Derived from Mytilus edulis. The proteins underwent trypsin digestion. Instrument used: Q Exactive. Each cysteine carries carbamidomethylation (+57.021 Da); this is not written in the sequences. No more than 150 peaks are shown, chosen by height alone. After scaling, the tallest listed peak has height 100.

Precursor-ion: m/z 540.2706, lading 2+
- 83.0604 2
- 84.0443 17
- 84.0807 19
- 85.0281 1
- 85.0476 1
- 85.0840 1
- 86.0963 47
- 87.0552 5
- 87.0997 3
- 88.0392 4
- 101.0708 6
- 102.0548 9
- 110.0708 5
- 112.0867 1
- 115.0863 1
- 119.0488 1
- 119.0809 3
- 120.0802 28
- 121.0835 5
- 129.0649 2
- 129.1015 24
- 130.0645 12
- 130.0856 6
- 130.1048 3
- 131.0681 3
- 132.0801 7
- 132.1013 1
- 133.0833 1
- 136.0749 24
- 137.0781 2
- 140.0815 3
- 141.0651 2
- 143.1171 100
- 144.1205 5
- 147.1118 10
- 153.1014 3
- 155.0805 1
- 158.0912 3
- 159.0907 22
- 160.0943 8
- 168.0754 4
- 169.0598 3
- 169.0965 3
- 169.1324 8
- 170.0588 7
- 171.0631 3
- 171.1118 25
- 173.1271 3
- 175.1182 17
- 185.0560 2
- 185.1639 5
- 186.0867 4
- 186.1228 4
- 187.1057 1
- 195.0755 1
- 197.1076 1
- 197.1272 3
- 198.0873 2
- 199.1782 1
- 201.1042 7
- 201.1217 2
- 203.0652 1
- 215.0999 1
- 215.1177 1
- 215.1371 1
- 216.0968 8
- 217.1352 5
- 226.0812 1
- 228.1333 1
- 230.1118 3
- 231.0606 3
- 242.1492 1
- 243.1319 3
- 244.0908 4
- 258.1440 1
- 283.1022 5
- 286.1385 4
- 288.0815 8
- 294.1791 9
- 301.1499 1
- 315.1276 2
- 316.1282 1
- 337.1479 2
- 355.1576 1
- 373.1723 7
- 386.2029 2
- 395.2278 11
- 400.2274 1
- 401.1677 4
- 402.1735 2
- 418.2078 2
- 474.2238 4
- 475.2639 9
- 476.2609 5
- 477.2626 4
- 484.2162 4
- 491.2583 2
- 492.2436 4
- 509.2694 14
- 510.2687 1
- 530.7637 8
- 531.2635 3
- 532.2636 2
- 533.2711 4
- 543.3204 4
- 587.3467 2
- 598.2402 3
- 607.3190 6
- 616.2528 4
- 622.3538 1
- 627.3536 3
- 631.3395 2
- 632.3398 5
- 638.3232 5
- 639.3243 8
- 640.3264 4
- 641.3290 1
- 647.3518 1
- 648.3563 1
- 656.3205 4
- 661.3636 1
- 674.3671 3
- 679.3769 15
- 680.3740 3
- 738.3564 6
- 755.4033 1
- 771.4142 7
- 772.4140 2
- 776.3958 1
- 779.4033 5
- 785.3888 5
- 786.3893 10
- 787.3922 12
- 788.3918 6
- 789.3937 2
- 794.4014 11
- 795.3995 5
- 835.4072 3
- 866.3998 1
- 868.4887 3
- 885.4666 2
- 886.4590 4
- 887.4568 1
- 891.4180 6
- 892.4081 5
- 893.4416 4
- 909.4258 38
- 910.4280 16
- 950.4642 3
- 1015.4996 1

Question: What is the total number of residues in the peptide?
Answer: Length: 10 residues.

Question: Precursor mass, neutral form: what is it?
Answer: By the relation M = (m/z − 1.00728) × 2, M is 1078.527 Da.

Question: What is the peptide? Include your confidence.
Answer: AVDDGINTFK
ID confidence: confident, 99%
Other possibilities: none close

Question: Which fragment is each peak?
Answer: 147.1118 y1, 294.1791 y2, 395.2278 y3, 509.2694 y4, 622.3538 y5, 679.3769 y6, 794.4014 y7, 909.4258 y8, 171.1118 b2, 286.1385 b3, 401.1677 b4, 129.1015 y1-18, 130.0856 y1-17, 491.2583 y4-18, 492.2436 y4-17, 661.3636 y6-18, 776.3958 y7-18, 891.4180 y8-18, 892.4081 y8-17, 153.1014 b2-18, 143.1171 a2, 258.1440 a3, 373.1723 a4, 187.1057 int(VD-28), 198.0873 int(NT-18), 203.0652 int(DD-28), 215.0999 int(VD), 216.0968 int(NT), 228.1333 int(IN), 231.0606 int(DD), 288.0815 int(DDG), 386.2029 int(GINT), 84.0807 imm(K-17), 86.0963 imm(L/I), 87.0552 imm(N), 88.0392 imm(D), 120.0802 imm(F), 85.0840 imm(K-17) 13C, 87.0997 imm(L/I) 13C, 121.0835 imm(F) 13C, 130.1048 y1-18 13C, 144.1205 a2 13C, 402.1735 b4 13C, 510.2687 y4 13C, 680.3740 y6 13C, 795.3995 y7 13C, 910.4280 y8 13C